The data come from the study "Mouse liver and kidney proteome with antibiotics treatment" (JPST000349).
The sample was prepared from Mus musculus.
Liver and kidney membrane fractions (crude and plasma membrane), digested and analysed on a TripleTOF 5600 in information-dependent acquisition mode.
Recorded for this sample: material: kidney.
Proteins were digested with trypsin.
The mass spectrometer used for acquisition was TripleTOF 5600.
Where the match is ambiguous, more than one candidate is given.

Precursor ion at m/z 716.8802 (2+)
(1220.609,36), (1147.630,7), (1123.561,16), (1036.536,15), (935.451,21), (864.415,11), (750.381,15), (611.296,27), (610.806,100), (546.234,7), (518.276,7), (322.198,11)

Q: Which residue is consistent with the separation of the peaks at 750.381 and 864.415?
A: The match is asparagine (N): gap 114.034, residue mass 114.043.

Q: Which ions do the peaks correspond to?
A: y6+ (750.381), y7+ (864.415), y8+ (935.451), y9+ (1036.536), y10+ (1123.561), y11+ (1220.609), y11++ (610.806)

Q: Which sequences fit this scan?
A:
1. VIPSTANSNNLFR, high, 99%

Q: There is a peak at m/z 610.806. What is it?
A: m/z 610.806: y11++, the last 11 residues (PSTANSNNLFR), charge 2+.